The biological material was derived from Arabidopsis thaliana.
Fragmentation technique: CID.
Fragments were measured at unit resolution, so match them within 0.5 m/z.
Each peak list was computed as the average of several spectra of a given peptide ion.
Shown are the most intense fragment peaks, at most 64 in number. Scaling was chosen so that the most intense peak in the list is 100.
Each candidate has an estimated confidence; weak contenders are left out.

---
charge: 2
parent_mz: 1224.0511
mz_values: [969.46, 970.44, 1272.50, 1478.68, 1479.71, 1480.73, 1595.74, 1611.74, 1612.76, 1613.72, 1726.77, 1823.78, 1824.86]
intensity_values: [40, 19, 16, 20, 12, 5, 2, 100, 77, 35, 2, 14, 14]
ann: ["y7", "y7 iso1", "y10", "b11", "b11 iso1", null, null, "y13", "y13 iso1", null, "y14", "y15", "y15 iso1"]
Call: (itraq8)-DGFPDPIEGMDSC(cam)WDVFR (90%)
PTMs: an iTRAQ 8-plex tag on the N-terminus and carbamidomethylation on C13; Protein match: Long chain acyl-CoA synthetase 4 (LACS4, Q9T0A0); Protein positions: 35-52; Protein's organism: Arabidopsis thaliana; Stretches of unproven order: D1-F3, P6-E8, G9-D11, S12-R18